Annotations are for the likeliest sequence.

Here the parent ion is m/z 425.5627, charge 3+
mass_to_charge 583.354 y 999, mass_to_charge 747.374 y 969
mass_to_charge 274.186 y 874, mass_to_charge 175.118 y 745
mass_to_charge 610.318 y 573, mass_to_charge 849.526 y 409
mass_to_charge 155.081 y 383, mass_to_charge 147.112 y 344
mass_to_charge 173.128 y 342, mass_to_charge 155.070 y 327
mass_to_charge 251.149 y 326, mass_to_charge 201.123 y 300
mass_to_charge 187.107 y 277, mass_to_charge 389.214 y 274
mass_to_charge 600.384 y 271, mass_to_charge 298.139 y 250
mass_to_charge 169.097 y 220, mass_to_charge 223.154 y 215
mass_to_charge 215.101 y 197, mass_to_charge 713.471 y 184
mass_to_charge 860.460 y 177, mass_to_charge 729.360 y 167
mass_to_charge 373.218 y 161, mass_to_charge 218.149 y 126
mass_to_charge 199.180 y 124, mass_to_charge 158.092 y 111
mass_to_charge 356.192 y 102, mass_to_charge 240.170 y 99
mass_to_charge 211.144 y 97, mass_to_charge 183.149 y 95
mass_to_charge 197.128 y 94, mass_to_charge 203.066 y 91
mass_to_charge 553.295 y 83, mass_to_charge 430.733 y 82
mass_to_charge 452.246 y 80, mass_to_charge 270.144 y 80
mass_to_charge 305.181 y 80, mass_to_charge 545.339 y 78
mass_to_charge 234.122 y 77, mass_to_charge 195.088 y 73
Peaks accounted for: 747.374 [y7], 610.318 [y6], 147.112 [y1], 201.123 [y2-NH3], 187.107 [a2], 215.101 [b2], 860.460 [y8], 729.360 [y7-H2O], 218.149 [y2], 553.295 [y5], 430.733 [y8^2+], 452.246 [y4], 305.181 [y3]
Suggested sequence: VDSLLHGTFSAK - 99%
Formula: C57H91N15O18; Theoretical neutral mass: 1273.6667 Da; Mass error: -0.3 ppm; Bonds covered: 9 of 11; Observed mass: 1273.666 Da; Order not fixed by the main ion series: V1-D2, S3-L4

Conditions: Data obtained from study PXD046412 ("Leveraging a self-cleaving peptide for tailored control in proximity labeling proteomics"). Sample species: Homo sapiens. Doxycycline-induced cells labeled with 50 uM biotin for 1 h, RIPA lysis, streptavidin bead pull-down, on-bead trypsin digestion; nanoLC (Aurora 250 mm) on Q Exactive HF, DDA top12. Cleaved with trypsin. Instrument = Q Exactive HF. Fragments with a clear isotope pattern were recalculated as singly charged ions.